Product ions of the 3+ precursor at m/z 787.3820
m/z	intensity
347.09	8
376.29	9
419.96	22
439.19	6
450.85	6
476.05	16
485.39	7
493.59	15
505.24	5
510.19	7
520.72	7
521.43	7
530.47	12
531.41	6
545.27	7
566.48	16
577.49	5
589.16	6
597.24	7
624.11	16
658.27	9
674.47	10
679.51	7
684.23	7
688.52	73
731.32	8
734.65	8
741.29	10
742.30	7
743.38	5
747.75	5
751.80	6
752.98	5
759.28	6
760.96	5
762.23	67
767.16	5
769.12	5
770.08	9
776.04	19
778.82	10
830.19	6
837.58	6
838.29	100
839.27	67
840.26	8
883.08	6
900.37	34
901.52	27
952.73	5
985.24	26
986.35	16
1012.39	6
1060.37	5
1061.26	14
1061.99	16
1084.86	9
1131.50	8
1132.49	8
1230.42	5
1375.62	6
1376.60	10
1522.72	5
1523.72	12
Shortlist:
1. [TMT6plex]-ISDLEIC[Carbamidomethyl]ADEFPGSSATYR, probability 0.99
Mass error: +1.6 ppm
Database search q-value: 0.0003
Precursor neutral mass: 2359.124 Da
Residues whose order the peaks leave open: I1-D3, E5-I6, T17-R19
Interpreted peaks:
y3	439.19
y9^2	493.59
y4	510.19
b3	545.27
b8^2	566.48
y5	597.24
b9^2	624.11
b4	658.27
y6	684.23
b10^2	688.52
y7	741.29
b11^2	762.23
y14-NH3^2 or y14-H2O^2	778.82
y8	838.29
y8 M+1	839.27
b6	900.37
y9	985.24
y9 M+1	986.35
b7	1060.37
b18-H2O^2 or b18-NH3^2	1084.86
b8	1131.50
b10	1375.62
b11	1522.72

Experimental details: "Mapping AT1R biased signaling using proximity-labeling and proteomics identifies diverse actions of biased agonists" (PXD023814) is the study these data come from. Source organism: Homo sapiens. Sample details: material: cells (streptavidin-enriched proximity-labeled proteins); genotype: doxycycline-inducible AT1R-APEX overexpression; extract: biotin-streptavidin enrichment; method: TMT multiplexed labeling, Orbitrap. Digestion was done with trypsin. Peptides were fragmented with CID. Fragments were measured at unit resolution, so match them within 0.5 m/z.